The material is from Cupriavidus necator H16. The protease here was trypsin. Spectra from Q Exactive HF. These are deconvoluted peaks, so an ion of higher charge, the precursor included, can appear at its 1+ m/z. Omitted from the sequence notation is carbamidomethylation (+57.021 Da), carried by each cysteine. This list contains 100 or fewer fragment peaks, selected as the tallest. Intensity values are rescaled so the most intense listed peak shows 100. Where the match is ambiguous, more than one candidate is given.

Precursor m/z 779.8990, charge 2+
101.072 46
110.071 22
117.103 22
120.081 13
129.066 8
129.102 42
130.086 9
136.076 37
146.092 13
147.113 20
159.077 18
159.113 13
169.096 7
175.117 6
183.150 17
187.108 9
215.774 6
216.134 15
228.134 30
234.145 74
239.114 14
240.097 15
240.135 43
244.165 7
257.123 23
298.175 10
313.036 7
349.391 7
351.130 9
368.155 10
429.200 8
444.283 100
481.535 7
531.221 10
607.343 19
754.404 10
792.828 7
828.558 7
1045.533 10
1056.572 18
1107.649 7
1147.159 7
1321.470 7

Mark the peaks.
101.072 = imm(Q), 120.081 = imm(F), 129.102 = y1-H2O, 130.086 = y1-NH3, 136.076 = imm(Y), 147.113 = y1, 159.077 = b2, 159.113 = int. SV-CO, 169.096 = int. SV-H2O, 187.108 = int. SV, 216.134 = y2-H2O, 228.134 = int. VQ, 234.145 = y2, 240.135 = b3-H2O, 257.123 = int. QQ, 298.175 = int. PIS, 444.283 = y4, 607.343 = y5, 754.404 = y6, 1045.533 = y8

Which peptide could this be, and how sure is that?
ASVQQQYFYPISK
Certainty: 99%

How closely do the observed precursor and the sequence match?
Theoretical m/z 779.8986; mass error +0.5 ppm.